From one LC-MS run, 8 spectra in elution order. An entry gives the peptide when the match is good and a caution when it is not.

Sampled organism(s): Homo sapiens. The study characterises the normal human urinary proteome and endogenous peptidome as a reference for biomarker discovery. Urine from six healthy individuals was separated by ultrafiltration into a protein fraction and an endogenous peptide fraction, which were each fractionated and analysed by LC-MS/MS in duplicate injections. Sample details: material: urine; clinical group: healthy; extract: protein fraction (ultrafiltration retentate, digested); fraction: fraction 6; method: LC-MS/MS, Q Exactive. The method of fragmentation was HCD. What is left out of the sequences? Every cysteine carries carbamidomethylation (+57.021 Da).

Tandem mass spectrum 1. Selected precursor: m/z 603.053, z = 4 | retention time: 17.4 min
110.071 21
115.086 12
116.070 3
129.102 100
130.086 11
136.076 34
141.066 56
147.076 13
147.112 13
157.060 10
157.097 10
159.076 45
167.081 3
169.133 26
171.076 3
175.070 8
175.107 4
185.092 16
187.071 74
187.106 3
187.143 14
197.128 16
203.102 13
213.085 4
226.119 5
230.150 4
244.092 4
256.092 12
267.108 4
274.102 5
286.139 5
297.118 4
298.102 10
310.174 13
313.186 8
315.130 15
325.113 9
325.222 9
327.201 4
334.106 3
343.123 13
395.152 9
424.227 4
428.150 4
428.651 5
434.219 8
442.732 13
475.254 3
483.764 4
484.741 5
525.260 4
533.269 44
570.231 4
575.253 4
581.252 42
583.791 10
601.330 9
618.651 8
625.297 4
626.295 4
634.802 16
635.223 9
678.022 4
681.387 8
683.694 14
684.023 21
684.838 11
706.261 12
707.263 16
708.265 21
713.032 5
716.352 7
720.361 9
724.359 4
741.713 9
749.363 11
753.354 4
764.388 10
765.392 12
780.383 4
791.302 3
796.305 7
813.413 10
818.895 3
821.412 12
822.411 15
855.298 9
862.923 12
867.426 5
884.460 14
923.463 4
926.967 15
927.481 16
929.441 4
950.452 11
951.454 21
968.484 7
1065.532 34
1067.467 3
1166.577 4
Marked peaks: 187.071 [b2]; 159.076 [a2]; 533.269 [y9++]; 1065.532 [y9]; 136.076 [Imm-Y]; 951.454 [y8-NH3]; 684.023 [y19+++ 13C]; 926.967 [y17++]; 683.694 [y19+++]; 343.123 [b4-H2O]; 147.076 [y2-NH3++]; 310.174 [y2]; 862.923 [y16++]; 256.092 [b3-H2O]; 684.838 [y12++]; 950.452 [y8-H2O]; 749.363 [y13++]; 583.791 [y10++]; 813.413 [b9]; 325.222 [PVK internal]; 741.713 [y21+++]; 313.186 [PSK internal]; 968.484 [y8]; 286.139 [GVE internal]; 274.102 [b3]; 484.741 [y8++]; 753.354 [y6]; 1166.577 [y10]; 625.297 [y5]; 818.895 [y15-NH3++]
Peptide call: ADSSPVKAGVETTTPSKQSNNKY [99%]
Mods: none | Chemical formula: C101H165N29O39 | Order not shown by the fragments: A1-D2, P5-V6, A8-G9, S16-K17, S19-N21, K22-Y23

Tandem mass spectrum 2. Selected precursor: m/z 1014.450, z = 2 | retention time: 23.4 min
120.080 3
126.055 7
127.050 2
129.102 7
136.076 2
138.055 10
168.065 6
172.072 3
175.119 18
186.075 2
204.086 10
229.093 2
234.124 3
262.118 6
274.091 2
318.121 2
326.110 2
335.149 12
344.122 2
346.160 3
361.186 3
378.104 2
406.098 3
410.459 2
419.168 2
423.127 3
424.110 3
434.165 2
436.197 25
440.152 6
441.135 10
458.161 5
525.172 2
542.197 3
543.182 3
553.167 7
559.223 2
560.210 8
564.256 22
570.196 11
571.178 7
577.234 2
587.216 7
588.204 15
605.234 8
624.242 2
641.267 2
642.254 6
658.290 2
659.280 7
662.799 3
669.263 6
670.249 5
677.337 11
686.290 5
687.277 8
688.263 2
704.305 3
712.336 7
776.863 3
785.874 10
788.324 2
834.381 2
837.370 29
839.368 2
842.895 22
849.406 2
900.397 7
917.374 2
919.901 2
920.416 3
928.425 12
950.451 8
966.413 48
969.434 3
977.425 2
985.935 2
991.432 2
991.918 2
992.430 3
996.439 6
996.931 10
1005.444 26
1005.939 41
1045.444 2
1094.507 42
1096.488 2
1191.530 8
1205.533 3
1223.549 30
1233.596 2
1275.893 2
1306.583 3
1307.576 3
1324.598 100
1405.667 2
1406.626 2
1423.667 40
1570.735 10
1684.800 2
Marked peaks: 1324.598 [y10]; 966.413 [y7]; 1094.507 [y8]; 1005.939 [parent-NH3++]; 1423.667 [y11]; 1223.549 [y9]; 837.370 [y6]; 1005.444 [parent-H2O++]; 436.197 [y3]; 564.256 [y4]; 842.895 [y13++]; 175.119 [y1]; 588.204 [b6-NH3]; 335.149 [y2]; 677.337 [y5]; 785.874 [y12++]; 1570.735 [y12]; 441.135 [b5-NH3]; 605.234 [b6]; 1191.530 [b11]; 687.277 [b7-NH3]; 712.336 [y11++]; 587.216 [b6-H2O]; 900.397 [y14++]; 440.152 [b5-H2O]; 262.118 [NF internal]; 458.161 [b5]; 686.290 [b7-H2O]; 1307.576 [y10-NH3]; 120.080 [Imm-F]; 172.072 [b2]; 776.863 [y12-H2O++]; 662.799 [y10++]; 704.305 [b7]; 1205.533 [y9-H2O]; 234.124 [NF-CO internal]; 361.186 [NFV internal]; 1306.583 [y10-H2O]; 1406.626 [y11-NH3]; 229.093 [b3]; 985.935 [y16++]; 577.234 [a6]; 977.425 [y16-NH3++]; 326.110 [b4-H2O]; 834.381 [y13-NH3++]; 344.122 [b4]; 318.121 [y2-NH3]; 434.165 [GN[Deamidated]NF internal]; 788.324 [b8-NH3]; 1405.667 [y11-H2O]; 419.168 [y3-NH3]
Peptide call: GNGN[Deamidated]NFVTEKECLQTCR [85%] or GN[Deamidated]GNNFVTEKECLQTCR [15%]
Mods: deamidation on N4 | Chemical formula: C81H130N26O31S2 | Order not shown by the fragments: none

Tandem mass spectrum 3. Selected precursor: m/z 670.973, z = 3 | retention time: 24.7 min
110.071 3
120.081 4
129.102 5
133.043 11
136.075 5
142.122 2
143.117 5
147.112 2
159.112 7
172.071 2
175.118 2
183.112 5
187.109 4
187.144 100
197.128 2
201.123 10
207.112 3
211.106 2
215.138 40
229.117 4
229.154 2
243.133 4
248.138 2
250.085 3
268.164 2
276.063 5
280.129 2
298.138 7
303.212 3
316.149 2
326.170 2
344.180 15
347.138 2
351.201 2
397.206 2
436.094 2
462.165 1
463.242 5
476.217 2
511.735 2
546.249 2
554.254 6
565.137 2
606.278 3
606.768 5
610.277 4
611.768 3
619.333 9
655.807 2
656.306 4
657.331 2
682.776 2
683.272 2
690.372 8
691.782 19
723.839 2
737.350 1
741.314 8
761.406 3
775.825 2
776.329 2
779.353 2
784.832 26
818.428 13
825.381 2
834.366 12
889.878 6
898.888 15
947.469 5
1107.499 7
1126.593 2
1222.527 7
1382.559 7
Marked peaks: 187.144 [a2]; 215.138 [b2]; 784.832 [y14++]; 691.782 [y12++]; 344.180 [b3]; 898.888 [y16++]; 818.428 [y8]; 834.366 [y15++]; 133.043 [Imm-C(cam)]; 201.123 [EV-CO internal]; 619.333 [y5]; 741.314 [y13++]; 690.372 [y6]; 298.138 [EVS-H2O internal]; 159.112 [VS-CO internal]; 1107.499 [y10]; 1382.559 [y12]; 1222.527 [y11]; 554.254 [y10++]; 889.878 [y16-H2O++]; 463.242 [y3]; 129.102 [y1-H2O]; 276.063 [CD internal]; 947.469 [y9]; 187.109 [VS internal]; 229.117 [EV internal]; 243.133 [LE internal]; 611.768 [y11++]; 761.406 [y7]; 303.212 [y2]; 211.106 [EV-H2O internal]; 316.149 [EVS internal]; 683.272 [y12-NH3++]; 147.112 [y1]; 347.138 [SVC internal]; 776.329 [y14-H2O++ 13C]; 326.170 [b3-H2O]; 775.825 [y14-H2O++]; 682.776 [y12-H2O++]; 197.128 [b2-H2O]; 565.137 [CDCE internal]; 436.094 [CDC internal]; 462.165 [SVCD internal]
Peptide call: TLEVSVCDCEGAAGVCRK [99%]
Mods: only the fixed ones | Chemical formula: C79H135N25O30S3 | Order not shown by the fragments: T1-L2, G14-V15

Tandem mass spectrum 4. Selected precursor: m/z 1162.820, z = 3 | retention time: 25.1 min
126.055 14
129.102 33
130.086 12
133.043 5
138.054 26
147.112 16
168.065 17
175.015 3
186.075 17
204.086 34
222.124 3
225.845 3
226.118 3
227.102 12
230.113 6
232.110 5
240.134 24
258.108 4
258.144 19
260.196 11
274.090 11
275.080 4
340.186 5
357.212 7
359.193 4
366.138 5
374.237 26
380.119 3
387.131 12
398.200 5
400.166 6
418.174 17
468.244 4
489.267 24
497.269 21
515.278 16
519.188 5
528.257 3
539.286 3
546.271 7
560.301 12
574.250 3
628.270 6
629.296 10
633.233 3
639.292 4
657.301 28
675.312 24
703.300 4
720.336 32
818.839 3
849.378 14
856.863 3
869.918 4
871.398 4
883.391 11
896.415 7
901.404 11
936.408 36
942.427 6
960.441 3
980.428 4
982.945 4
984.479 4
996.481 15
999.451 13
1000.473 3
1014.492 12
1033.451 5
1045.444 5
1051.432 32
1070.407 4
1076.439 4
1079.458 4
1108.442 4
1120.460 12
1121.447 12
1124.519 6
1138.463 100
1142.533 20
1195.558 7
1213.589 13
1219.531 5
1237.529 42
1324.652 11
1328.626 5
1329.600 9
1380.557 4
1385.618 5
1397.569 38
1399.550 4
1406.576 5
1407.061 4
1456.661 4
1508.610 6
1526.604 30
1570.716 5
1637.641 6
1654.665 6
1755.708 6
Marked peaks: 1138.463 [y10]; 1237.529 [y11]; 1397.569 [y12]; 936.408 [y8]; 129.102 [y1-H2O]; 1051.432 [y9]; 720.336 [y6]; 1526.604 [y13]; 657.301 [b6-H2O]; 374.237 [y3]; 675.312 [b6]; 240.134 [b2-H2O]; 489.267 [y4]; 497.269 [b5-H2O]; 1142.533 [b10]; 258.144 [b2]; 418.174 [TGVC internal]; 147.112 [y1]; 515.278 [b5]; 996.481 [b9-H2O]; 849.378 [y7]; 1213.589 [b11]; 560.301 [y5]; 387.131 [CPE internal]; 1120.460 [y10-H2O]; 227.102 [PE internal]; 1121.447 [y10-NH3]; 1014.492 [b9]; 130.086 [y1-NH3]; 260.196 [y2]; 883.391 [b8-H2O]; 901.404 [b8]; 357.212 [y3-NH3]; 1195.558 [b11-H2O]; 1755.708 [y15]; 1508.610 [y13-H2O]; 230.113 [TQ internal]; 1654.665 [y14]; 1637.641 [y14-NH3]; 519.188 [CTQE internal]; 133.043 [Imm-C(cam)]; 398.200 [b4-H2O]; 1328.626 [b12]; 1406.576 [y24++]; 1045.444 [b18++]; 1219.531 [y11-H2O]; 340.186 [PEL internal]; 1380.557 [y12-NH3]; 468.244 [PELQ internal]; 359.193 [b3]; 1456.661 [b13]; 258.108 [QE internal]; 703.300 [y6-NH3]; 818.839 [y14-H2O++]
Peptide call: EKTGVCPELQADQN[Deamidated]CTQECVSDSECADNLK [65%] or EKTGVCPELQADQNCTQECVSDSECADNLK with an M+1 precursor [25%] or EKTGVCPELQADQ[Deamidated]NCTQECVSDSECADNLK [5%]

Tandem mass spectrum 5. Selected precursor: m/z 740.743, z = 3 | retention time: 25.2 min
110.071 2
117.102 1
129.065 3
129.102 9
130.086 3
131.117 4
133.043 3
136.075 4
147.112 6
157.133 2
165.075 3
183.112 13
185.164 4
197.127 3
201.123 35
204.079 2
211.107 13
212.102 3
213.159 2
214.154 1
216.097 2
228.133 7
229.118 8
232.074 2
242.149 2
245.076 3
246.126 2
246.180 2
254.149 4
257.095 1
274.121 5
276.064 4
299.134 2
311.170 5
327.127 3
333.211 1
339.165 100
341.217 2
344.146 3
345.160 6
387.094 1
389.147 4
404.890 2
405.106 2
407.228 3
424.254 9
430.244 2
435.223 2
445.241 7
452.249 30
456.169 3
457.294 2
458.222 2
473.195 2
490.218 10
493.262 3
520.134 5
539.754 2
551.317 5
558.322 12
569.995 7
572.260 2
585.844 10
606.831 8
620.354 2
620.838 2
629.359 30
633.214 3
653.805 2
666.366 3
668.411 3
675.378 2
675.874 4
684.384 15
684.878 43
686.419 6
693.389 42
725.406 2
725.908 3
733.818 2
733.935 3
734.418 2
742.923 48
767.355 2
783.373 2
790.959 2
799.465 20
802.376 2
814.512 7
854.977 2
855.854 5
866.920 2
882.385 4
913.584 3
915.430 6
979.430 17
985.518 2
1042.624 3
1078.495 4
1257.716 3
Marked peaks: 742.923 [y15++]; 684.878 [y14-NH3++]; 693.389 [y14++]; 629.359 [y13++]; 799.465 [y16++]; 684.384 [y14-H2O++]; 558.322 [y6]; 585.844 [y12++]; 129.102 [y1-H2O]; 814.512 [y8]; 686.419 [y7]; 147.112 [y1]; 913.584 [y9]; 1257.716 [y13]; 668.411 [y7-H2O]; 1042.624 [y10]; 130.086 [y1-NH3]; 216.097 [SGA internal]; 457.294 [y9++]; 620.354 [y13-H2O++]; 110.071 [Imm-H]; 790.959 [y16-NH3++]; 341.217 [VQL internal]; 854.977 [y17-NH3++]; 246.180 [y2]; 333.211 [y3]
Peptide call: [Carbamyl]-HSQVQLVQSGAEVKKPGASVK [99%]
Mods: carbamylation on the N-terminus | Chemical formula: C95H162N30O31 | Order not shown by the fragments: H1-Q5, G10-A11, P16-A18

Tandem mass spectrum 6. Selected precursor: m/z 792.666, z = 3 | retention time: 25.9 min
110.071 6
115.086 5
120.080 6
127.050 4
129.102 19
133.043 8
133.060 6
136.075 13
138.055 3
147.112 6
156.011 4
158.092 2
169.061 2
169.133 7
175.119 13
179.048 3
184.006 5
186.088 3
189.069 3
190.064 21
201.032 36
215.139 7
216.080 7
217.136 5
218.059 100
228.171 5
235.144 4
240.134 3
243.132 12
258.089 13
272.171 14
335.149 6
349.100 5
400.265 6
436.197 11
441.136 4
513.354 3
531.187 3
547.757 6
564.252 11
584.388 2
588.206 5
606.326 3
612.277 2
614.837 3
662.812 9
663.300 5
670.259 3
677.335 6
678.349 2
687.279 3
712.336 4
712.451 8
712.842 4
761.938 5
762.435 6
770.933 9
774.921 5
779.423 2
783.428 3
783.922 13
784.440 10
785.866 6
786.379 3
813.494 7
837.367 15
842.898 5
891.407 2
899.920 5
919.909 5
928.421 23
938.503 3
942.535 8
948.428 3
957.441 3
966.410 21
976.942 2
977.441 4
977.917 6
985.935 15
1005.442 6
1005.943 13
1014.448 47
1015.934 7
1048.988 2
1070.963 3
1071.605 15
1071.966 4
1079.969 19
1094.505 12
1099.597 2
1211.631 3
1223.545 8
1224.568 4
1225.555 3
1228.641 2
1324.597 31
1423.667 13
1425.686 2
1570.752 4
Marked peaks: 218.059 [b2]; 1014.448 [y17++]; 1324.597 [y10]; 928.421 [y15++]; 190.064 [a2]; 966.410 [y7]; 1079.969 [y18++]; 837.367 [y6]; 985.935 [y16++]; 1005.943 [y17-NH3++]; 175.119 [y1]; 1423.667 [y11]; 1094.505 [y8]; 564.252 [y4]; 436.197 [y3]; 133.043 [Imm-C(cam)]; 1223.545 [y9]; 677.335 [y5]; 547.757 [y8++]; 120.080 [Imm-F]; 785.866 [y12++]; 1005.442 [y17-H2O++]; 335.149 [y2]; 919.909 [y15-NH3++]; 899.920 [y14++]; 842.898 [y13++]; 349.100 [b3]; 977.441 [y16-H2O++ 13C]; 712.842 [y11++ 13C]; 712.336 [y11++]; 1070.963 [y18-H2O++]; 189.069 [MG internal]; 976.942 [y16-H2O++]; 612.277 [y9++]; 891.407 [y14-NH3++]; 158.092 [y1-NH3]
Peptide call: GCMGN[Deamidated]GNNFVTEKECLQTCR [99%]
Mods: deamidation on N5 | Chemical formula: C93H150N30O35S4 | Order not shown by the fragments: G1-C2

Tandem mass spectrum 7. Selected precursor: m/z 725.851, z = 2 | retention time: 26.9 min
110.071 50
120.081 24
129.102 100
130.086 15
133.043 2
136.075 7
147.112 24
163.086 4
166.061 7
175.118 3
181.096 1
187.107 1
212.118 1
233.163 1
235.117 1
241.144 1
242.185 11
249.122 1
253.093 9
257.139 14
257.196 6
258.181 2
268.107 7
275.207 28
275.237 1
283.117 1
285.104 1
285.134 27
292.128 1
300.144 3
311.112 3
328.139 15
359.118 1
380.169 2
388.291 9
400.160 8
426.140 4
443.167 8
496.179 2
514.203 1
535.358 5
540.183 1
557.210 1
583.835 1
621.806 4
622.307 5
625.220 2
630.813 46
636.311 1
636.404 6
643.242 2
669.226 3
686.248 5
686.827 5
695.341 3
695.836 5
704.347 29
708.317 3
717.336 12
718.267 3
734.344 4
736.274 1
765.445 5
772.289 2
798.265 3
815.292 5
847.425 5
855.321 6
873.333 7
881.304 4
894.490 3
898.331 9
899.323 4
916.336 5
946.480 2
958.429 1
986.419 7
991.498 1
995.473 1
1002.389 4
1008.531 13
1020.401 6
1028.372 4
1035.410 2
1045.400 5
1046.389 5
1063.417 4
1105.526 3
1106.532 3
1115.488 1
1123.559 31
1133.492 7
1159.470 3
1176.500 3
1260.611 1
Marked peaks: 129.102 [y1-H2O]; 110.071 [Imm-H]; 630.813 [y10++]; 1123.559 [y9]; 275.207 [y2]; 120.081 [Imm-F]; 147.112 [y1]; 130.086 [y1-NH3]; 328.139 [b2]; 1008.531 [y8]; 717.336 [parent-NH3++]; 242.185 [LK internal]; 253.093 [HD internal]; 388.291 [y3]; 898.331 [b7-H2O]; 443.167 [b3]; 257.196 [y2-H2O]; 636.404 [y5]; 1045.400 [b8-H2O]; 916.336 [b7]; 535.358 [y4]; 622.307 [y10-H2O++ 13C]; 686.248 [b5]; 765.445 [y6]; 1046.389 [b8-NH3]; 815.292 [b6]; 899.323 [b7-NH3]; 621.806 [y10-H2O++]; 163.086 [a1]; 1063.417 [b8]; 1106.532 [y9-NH3]; 300.144 [a2]; 1159.470 [b9-NH3]; 1176.500 [b9]; 894.490 [y7]; 669.226 [b5-NH3]; 798.265 [b6-NH3]; 258.181 [y2-NH3]; 496.179 [HDNE internal]; 1035.410 [a8]; 557.210 [b4]; 540.183 [b4-NH3]; 1260.611 [y10]; 359.118 [DNE internal]; 249.122 [TF internal]; 991.498 [y8-NH3]
Peptide call: [Carbamyl]-FHDNEETFLKK [99%]
Mods: carbamylation on the N-terminus | Chemical formula: C65H95N17O21 | Order not shown by the fragments: none

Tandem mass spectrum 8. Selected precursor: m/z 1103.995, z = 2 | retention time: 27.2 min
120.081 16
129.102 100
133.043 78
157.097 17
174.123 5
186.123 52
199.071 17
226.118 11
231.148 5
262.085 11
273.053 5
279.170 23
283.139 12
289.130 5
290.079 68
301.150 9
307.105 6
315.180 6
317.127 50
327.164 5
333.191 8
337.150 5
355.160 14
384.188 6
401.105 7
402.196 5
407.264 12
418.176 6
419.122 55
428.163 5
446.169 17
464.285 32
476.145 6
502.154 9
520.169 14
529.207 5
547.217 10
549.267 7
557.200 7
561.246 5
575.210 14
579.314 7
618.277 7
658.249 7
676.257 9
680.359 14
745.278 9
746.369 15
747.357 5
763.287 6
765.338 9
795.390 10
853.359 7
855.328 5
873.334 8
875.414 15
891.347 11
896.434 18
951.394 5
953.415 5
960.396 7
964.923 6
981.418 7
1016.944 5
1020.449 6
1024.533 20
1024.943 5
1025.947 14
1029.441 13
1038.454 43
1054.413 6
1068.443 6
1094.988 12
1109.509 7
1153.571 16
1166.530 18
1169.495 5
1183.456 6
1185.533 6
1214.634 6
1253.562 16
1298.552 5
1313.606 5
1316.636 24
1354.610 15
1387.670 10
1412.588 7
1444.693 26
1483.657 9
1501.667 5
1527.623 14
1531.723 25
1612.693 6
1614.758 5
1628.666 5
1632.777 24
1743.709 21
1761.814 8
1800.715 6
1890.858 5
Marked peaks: 129.102 [a2]; 133.043 [Imm-C(cam)]; 290.079 [CE internal]; 419.122 [CEE internal]; 186.123 [GK internal]; 317.127 [b3]; 1038.454 [b19++]; 464.285 [y4]; 1444.693 [y13]; 1531.723 [y14]; 1632.777 [y15]; 1316.636 [y11]; 279.170 [y2]; 1743.709 [b16]; 1024.533 [y9]; 896.434 [y8]; 446.169 [b4]; 157.097 [b2]; 1153.571 [y10]; 120.081 [Imm-F]; 575.210 [b5]; 520.169 [CEET internal]; 680.359 [y6]; 1527.623 [b14]; 1025.947 [y18++]; 1029.441 [b19-H2O++]; 1094.988 [parent-H2O++]; 407.264 [y3]; 262.085 [CE-CO internal]; 891.347 [b9]; 795.390 [y7]; 1387.670 [y12]; 547.217 [a5]; 676.257 [b6]; 301.150 [DGK internal]; 745.278 [b7-H2O]; 1761.814 [y16]; 333.191 [GKF internal]; 873.334 [b9-H2O]; 579.314 [y5]; 557.200 [b5-H2O]; 658.249 [b6-H2O]; 1412.588 [b13]; 1183.456 [b11]; 418.176 [a4]; 763.287 [b7]; 1800.715 [b17]; 1054.413 [b10]; 402.196 [TDGK internal]; 289.130 [a3]; 1890.858 [y17]; 428.163 [b4-H2O]; 1614.758 [y15-H2O]; 1016.944 [y18-H2O++]; 1628.666 [b15]
Peptide call: GVCEETSGAYEKTDTDGKFL [99%]
Mods: only the fixed ones | Chemical formula: C93H143N23O37S | Order not shown by the fragments: G1-V2